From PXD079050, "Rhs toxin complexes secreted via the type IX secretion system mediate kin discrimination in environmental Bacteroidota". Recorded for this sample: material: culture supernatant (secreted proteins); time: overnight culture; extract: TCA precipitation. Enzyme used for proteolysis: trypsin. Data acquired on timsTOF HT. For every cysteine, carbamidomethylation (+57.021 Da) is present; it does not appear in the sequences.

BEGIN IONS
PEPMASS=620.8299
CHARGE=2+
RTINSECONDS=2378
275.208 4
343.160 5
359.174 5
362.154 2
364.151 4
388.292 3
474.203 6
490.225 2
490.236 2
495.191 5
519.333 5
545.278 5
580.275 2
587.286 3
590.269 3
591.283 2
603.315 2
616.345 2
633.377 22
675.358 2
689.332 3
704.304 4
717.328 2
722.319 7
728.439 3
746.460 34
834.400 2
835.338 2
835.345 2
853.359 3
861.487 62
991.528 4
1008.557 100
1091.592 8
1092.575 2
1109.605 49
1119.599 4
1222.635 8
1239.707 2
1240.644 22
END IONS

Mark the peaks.
275.21 [y2 +KK], 388.29 [y3 +I], 519.33 [y4 +M], 633.38 [y5 +N], 746.46 [y6 +I], 861.49 [y7 +D], 1008.56 [y8 +F], 1109.61 [y9 +T], 495.19 [b4], 722.32 [b6 +IN], 853.36 [b7 +M], 616.35 [y5-NH3], 991.53 [y8-NH3], 1091.59 [y9-H2O], 1092.58 [y9-NH3], 362.15 [b3-H2O], 590.27 [b5-H2O], 704.30 [b6-H2O], 835.35 [b7-H2O], 1240.64 [p], 343.16 [int DIN], 359.17 [int INM], 364.15 [int TFD], 474.20 [int DINM]

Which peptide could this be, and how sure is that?
MTFDINMIKK (99%)

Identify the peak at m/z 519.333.
That peak, m/z 519.333, is y4: the last 4 residues (MIKK), charge 1+.

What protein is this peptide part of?
Aconitate hydratase A (D1632_00970, A0A3M7LEP3), residues 1 to 10 (not unique: other genes encoding it, 1).